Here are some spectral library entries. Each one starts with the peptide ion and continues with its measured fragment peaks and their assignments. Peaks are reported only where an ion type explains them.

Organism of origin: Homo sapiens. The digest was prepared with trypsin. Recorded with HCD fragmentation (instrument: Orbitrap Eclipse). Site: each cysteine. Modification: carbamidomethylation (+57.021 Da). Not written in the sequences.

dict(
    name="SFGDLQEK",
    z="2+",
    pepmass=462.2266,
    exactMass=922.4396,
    data=[(84.044, 14, "immonium E-H2O"), (84.080, 20, "immonium K-NH3"), (86.096, 63, "immonium L/I"), (101.070, 7, "immonium Q"), (102.055, 5, "immonium E"), (120.080, 36, "immonium F"), (129.102, 23, "y(1)-H2O"), (130.086, 13, "y(1)-NH3"), (147.112, 17, "y(1)"), (201.123, 5, "int DL-CO"), (207.112, 100, "a(2)"), (229.117, 4, "int DL"), (235.107, 23, "b(2)"), (242.150, 5, "int LQ"), (258.145, 13, "y(2)-H2O"), (276.155, 10, "y(2)"), (286.140, 4, "int GDL"), (320.125, 2, "int FGD"), (386.203, 3, "y(3)-H2O"), (387.188, 16, "y(3)-NH3"), (418.711, 5, "y(7)++"), (453.218, 5, "precursor-H2O++"), (517.297, 9, "y(4)"), (632.324, 4, "y(5)"), (689.346, 65, "y(6)")]
)
Estimated probability: 99%